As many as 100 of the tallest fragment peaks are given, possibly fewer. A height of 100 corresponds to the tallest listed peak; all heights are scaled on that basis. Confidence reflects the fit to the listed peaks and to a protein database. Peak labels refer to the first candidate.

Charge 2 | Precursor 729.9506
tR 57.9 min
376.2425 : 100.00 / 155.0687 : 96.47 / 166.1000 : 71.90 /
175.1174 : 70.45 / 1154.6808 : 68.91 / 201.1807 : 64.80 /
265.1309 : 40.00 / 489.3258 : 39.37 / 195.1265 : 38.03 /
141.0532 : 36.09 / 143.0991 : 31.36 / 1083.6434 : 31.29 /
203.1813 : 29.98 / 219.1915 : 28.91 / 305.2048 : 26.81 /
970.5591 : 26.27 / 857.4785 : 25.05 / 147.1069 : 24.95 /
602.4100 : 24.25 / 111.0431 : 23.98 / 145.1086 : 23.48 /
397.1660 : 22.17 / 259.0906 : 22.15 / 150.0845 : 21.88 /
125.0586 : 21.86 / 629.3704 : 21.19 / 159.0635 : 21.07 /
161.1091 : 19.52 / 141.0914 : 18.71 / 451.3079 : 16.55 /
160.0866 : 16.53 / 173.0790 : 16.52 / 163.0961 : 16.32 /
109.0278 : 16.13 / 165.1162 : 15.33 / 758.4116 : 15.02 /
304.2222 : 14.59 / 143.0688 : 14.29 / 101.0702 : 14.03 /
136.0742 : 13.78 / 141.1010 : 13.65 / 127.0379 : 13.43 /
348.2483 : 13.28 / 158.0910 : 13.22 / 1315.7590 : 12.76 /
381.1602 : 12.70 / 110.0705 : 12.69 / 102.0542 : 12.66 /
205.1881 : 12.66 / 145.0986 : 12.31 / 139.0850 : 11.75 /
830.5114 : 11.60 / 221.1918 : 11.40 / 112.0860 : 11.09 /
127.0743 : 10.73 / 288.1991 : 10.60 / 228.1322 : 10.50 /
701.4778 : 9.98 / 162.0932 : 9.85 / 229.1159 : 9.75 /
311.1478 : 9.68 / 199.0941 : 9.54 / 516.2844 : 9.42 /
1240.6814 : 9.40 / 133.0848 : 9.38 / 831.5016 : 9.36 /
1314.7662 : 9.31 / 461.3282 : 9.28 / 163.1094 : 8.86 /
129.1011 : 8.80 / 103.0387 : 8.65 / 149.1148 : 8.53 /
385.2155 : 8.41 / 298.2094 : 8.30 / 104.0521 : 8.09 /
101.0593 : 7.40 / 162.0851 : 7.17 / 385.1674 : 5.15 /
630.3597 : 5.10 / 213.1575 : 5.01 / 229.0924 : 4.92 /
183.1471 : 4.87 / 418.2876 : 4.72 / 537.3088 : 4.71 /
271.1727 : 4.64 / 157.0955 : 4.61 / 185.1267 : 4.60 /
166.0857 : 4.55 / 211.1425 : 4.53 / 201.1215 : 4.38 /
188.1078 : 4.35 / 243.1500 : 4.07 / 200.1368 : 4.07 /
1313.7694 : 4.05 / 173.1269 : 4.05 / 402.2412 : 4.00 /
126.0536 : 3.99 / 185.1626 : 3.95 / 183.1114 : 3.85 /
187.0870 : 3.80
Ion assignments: y1 +R = 175.1174, y2 +L = 288.1991, y3 +N = 402.2412, y4 +N = 516.2844, y5 +I = 629.3704, y6 +E = 758.4116, y7 +V = 857.4785, y8 +L = 970.5591, y9 +L = 1083.6434, b1 +[iTRAQ8plex]-A = 376.2425, b2 +L = 489.3258, b3 +L = 602.4100, b4 +V = 701.4778, b5 +E = 830.5114, y1-NH3 = 158.0910, y2-NH3 = 271.1727, y3-NH3 = 385.2155, b8-NH3 = 1154.6808, a1 = 348.2483, a2 = 461.3282, imm. E = 102.0542, imm. R-NH3 = 112.0860
Peptide call: [iTRAQ8plex]-ALLVEINNLR [high, 99%]
Modifications: an iTRAQ 8-plex tag on the N-terminus
Elemental formula: C58[13C]7H115N18[15N]O18
Theoretical neutral mass: 1457.8873 Da
Precursor mass error: -0.4 ppm
Share of listed intensity explained: 31%
Bond coverage: 9 of 9
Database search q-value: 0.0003
Neutral mass: 1457.887 Da

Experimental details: Sample origin: Drosophila melanogaster. The sample: material: male reproductive system (testis, accessory gland, ejaculatory duct, ejaculatory bulb); extract: TiO2 phosphopeptide enrichment; mixed conditions: Wolbachia wMel-infected and uninfected males, 3 replicates each. Digested with trypsin. Peptides were fragmented with HCD and the spectra were recorded on Q Exactive HF.